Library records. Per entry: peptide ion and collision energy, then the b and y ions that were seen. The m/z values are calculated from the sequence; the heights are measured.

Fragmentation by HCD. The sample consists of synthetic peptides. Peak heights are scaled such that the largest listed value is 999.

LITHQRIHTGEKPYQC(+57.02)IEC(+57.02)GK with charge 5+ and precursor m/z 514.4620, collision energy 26
147.113 104 y1
204.134 139 y2
227.175 265 b2
247.107 21 y4++
303.649 42 y5++
333.866 22 b8+++
364.165 379 y3
375.224 16 b6++
383.665 49 y6++
429.570 20 b11+++
431.767 16 b7++
447.694 23 y7++
493.208 999 y4
500.296 138 b8++
523.906 22 y13+++
558.974 51 b14+++
601.660 200 b15+++
606.292 381 y5
607.287 58 y15+++
641.800 17 y10++
643.852 93 b11++
655.004 648 b16+++
659.321 27 y16+++
692.698 70 b17+++
702.007 384 y17+++
706.321 36 y11++
734.832 124 y12++
735.713 28 b18+++
747.693 119 y18+++
766.322 392 y6
785.355 123 y13++
894.381 38 y7
1154.497 32 y9

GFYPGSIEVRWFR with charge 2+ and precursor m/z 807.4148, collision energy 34
175.119 306 y1
205.097 171 b2
322.187 40 y2
368.160 62 b3
503.285 23 y7++
508.267 117 y3
546.801 32 y8++
575.312 19 y9++
623.838 999 y10++
664.368 15 y4
705.370 373 y11++
763.436 115 y5
778.904 51 y12++
892.479 20 y6
1005.563 18 y7
1106.563 30 b10
1149.616 52 y9
1246.669 250 y10
1292.642 20 b11
1439.711 59 b12

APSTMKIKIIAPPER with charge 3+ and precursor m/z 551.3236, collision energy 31
169.097 187 b2
175.119 173 y1
249.637 318 y4++
256.129 56 b3
285.156 32 y5++
341.698 21 y6++
357.177 22 b4
401.214 139 y3
429.249 68 b8++
462.287 48 y8++
485.791 182 b9++
498.267 999 y4
542.333 250 b10++
569.304 742 y5
577.852 109 b11++
582.877 51 y10++
616.312 40 b6
648.397 53 y11++
682.388 464 y6
698.921 109 y12++
729.396 88 b7
742.437 542 y13++
790.963 108 y14++
795.472 197 y7
857.491 109 b8
923.567 73 y8
970.575 72 b9
1036.651 31 y9
1083.659 31 b10

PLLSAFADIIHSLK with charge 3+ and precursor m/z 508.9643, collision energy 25
147.113 52 y1
211.144 422 b2
242.648 26 y4++
260.197 25 y2
299.190 61 y5++
324.228 129 b3
347.229 110 y3
355.732 101 y6++
411.260 48 b4
413.245 60 y7++
448.764 84 y8++
482.297 100 b5
484.288 218 y4
522.298 118 y9++
557.816 149 y10++
589.832 42 b11++
597.372 263 y5
601.332 433 y11++
629.366 121 b6
633.348 48 b12++
657.874 999 y12++
710.456 86 y6
714.417 270 y13++
815.430 209 b8
825.483 181 y7
896.520 169 y8
928.514 45 b9
1043.588 70 y9

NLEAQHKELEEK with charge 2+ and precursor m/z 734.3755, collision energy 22
147.113 224 y1
228.134 626 b2
276.155 992 y2
357.177 280 b3
405.198 293 y3
518.282 335 y4
556.291 528 y9++
596.801 181 b10++
620.812 699 y10++
647.325 223 y5
661.323 882 b11++
677.354 356 y11++
693.331 214 b6
775.420 281 y6
821.426 351 b7
912.479 593 y7
950.469 316 b8
1040.537 181 y8
1063.553 181 b9
1111.574 559 y9
1192.596 999 b10
1240.617 199 y10

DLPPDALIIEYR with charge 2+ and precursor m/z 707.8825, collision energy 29
175.119 6 y1
229.118 20 b2
326.171 7 b3
338.182 45 y2
423.224 1 b4
467.225 8 y3
545.301 51 y9++
580.309 24 y4
593.827 999 y10++
609.288 3 b6
650.369 1 y11++
693.393 23 y5
722.372 3 b7
806.477 13 y6
835.456 1 b8
877.514 16 y7
992.541 14 y8
1089.594 87 y9
1186.647 35 y10

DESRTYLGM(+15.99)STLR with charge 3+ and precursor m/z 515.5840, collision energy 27
175.119 131 y1
238.645 24 y4++
245.077 260 b2
288.203 95 y2
295.132 30 b5++
312.163 165 y5++
332.109 11 b3
340.673 157 y6++
376.664 131 b6++
389.251 190 y3
397.215 115 y7++
433.206 69 b7++
461.717 103 b8++
476.283 968 y4
535.235 46 b9++
589.258 183 b5
607.322 67 y10++
623.318 293 y5
650.838 992 y11++
680.340 999 y6
715.359 38 y12++
752.321 808 b6
793.424 139 y7
865.405 269 b7
922.427 301 b8
1069.462 13 b9

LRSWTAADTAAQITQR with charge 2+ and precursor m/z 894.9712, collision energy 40
175.119 999 y1
270.192 290 b2
303.178 173 y2
357.224 94 b3
404.225 190 y3
451.230 65 b8++
501.754 217 b9++
502.262 57 y9++
517.309 115 y4
537.272 31 b10++
543.304 50 b4
572.791 28 b11++
644.352 91 b5
645.368 103 y5
715.389 139 b6
716.405 176 y6
786.426 145 b7
787.442 195 y7
888.490 941 y8
901.453 957 b8
1002.500 144 b9
1003.517 288 y9
1073.537 169 b10
1074.554 342 y10
1144.575 246 b11
1145.591 419 y11
1246.639 346 y12
1272.633 251 b12
1385.717 39 b13
1432.718 109 y13
1519.750 184 y14
1614.823 26 b15

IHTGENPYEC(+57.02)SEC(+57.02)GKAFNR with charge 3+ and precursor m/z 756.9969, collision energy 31
175.119 122 y1
251.150 999 b2
289.162 77 y2
318.185 25 y5++
346.696 25 y6++
352.198 159 b3
375.182 56 b7++
426.711 122 y7++
436.230 135 y3
456.714 11 b8++
491.232 25 y8++
507.267 283 y4
534.748 63 y9++
538.262 36 b5
614.763 146 y10++
652.305 270 b6
679.285 93 y11++
692.384 232 y6
749.358 15 b7
760.816 59 y12++
809.343 705 y13++
852.414 256 y7
866.364 193 y14++
912.421 38 b8
930.886 45 y15++
959.396 293 y16++
981.457 153 y8
1009.920 739 y17++
1041.464 62 b9
1068.489 222 y9
1078.450 23 y18++
1201.494 15 b10
1228.520 295 y10
1357.562 208 y11
1417.569 12 b12
1520.626 57 y12
1617.678 92 y13

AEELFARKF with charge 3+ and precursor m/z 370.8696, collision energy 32
166.086 634 y1
201.087 156 b2
261.163 89 y4++
294.181 129 y2
334.698 166 y5++
391.240 120 y6++
450.282 152 y3
521.319 798 y4
668.388 999 y5
781.472 245 y6

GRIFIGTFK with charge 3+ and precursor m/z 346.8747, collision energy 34
147.113 558 y1
214.130 725 b2
294.181 453 y2
327.214 512 b3
373.221 34 b7++
395.229 95 y3
452.250 543 y4
474.282 999 b4
565.334 55 y5

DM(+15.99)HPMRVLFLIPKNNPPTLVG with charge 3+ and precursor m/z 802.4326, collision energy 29
175.108 196 y2
400.129 86 b3
442.199 81 b7++
486.292 41 y5
498.741 268 b8++
518.793 59 y10++
572.276 621 b9++
583.345 229 y6
628.818 999 b10++
685.360 424 b11++
697.388 42 y7
911.976 162 b15++
996.475 63 b8
1036.579 280 y10
1059.553 139 b18++
1116.095 132 b19++
1143.544 116 b9
1256.628 174 b10
1369.712 158 b11

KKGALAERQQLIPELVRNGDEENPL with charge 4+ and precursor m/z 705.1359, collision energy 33
129.102 181 b2++
132.102 10 y1
229.155 999 y2
257.197 71 b2
314.219 7 b3
343.198 34 y3
370.884 10 b10+++
385.256 13 b4
427.764 6 b8++
446.273 5 b12+++
498.340 19 b5
555.823 66 b10++
612.365 205 b11++
668.907 387 b12++
682.404 7 b18+++
739.754 60 b20+++
781.954 24 b14++
782.768 63 b21+++
825.782 187 b22+++
838.496 18 b15++
863.796 300 b23+++
982.508 7 y17++
1223.722 9 b11
1238.169 31 b22++
1336.806 19 b12